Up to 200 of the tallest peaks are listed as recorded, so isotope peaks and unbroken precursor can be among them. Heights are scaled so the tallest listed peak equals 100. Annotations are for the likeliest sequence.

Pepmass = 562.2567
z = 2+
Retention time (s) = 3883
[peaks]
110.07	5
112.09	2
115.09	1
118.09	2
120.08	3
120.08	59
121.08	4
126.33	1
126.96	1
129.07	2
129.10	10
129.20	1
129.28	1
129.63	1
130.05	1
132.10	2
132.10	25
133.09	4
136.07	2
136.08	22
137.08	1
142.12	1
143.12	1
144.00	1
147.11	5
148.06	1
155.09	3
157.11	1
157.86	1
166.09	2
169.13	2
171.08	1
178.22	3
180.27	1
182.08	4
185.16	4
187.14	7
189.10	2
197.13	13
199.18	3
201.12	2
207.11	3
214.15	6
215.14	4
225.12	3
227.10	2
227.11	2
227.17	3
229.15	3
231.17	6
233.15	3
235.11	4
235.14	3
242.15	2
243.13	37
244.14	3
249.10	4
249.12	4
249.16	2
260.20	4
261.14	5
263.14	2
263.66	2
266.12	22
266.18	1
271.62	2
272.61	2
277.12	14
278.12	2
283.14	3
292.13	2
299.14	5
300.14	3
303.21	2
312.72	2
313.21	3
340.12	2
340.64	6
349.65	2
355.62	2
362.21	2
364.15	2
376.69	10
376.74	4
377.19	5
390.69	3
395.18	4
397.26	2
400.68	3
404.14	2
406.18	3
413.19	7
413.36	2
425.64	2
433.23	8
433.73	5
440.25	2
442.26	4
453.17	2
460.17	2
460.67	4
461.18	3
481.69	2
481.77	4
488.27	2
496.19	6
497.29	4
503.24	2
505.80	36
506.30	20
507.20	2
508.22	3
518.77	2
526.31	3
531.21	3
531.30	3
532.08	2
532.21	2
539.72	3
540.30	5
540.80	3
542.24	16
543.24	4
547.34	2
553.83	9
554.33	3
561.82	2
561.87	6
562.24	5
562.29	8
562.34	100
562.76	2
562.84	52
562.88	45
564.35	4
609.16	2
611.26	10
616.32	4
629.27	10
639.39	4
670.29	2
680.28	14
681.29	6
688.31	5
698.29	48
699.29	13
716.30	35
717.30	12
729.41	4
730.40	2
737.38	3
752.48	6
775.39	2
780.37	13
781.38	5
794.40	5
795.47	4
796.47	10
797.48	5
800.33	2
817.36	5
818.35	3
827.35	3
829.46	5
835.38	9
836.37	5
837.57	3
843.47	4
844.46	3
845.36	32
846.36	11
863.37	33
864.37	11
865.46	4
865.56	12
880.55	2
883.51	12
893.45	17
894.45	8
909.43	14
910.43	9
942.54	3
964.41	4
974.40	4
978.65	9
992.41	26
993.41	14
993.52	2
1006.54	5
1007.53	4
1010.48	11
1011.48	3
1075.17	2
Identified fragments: y1 +L (132.10) | y2 +E (261.14) | b2 +HQ (266.12) | b3 +F (413.19) | b4 +E (542.24) | b4^2 (271.62) | b5 +S (629.27) | b6 +S (716.30) | b7 +F (863.37) | b8 +E (992.41) | y2-H2O (243.13) | b2-NH3 (249.10) | b3-H2O (395.18) | b5-H2O (611.26) | b6-H2O (698.29) | b6-H2O^2 (349.65) | b7-H2O (845.36) | b8-H2O (974.40) | a6 (688.31) | a7 (835.38) | a8 (964.41) | internal SF-CO (207.11) | internal SF (235.11) | internal FE-CO (249.12) | internal FE (277.12) | internal FES (364.15) | immonium H (110.07) | immonium F (120.08) | immonium F+i (121.08) | y2-H2O+i (244.14) | internal FE+i (278.12) | b4+i (543.24) | b6-H2O+i (699.29) | b6+i (717.30) | a7+i (836.37) | b7-H2O+i (846.36) | b7+i (864.37) | b8+i (993.41)
Match: HQFESSFEL, high, 99%
Mods: none
Intensity explained: 38%
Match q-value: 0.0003
Protein: Mitogen-activated protein kinase kinase kinase 5 (MAP3K5, Q99683)
Position in protein: 444-452
Measured neutral mass: 1122.499 Da

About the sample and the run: The sample was obtained from Homo sapiens. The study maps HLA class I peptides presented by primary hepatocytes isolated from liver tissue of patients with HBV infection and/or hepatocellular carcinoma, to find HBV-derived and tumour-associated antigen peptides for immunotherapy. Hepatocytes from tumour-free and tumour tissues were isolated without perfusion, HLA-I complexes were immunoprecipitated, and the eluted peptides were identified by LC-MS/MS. Experimental condition: extract: HLA-I bound peptides (immunoprecipitation). Enzyme field: none; sample not digested. The instrument in this experiment was Orbitrap Fusion Lumos; ions were fragmented by HCD.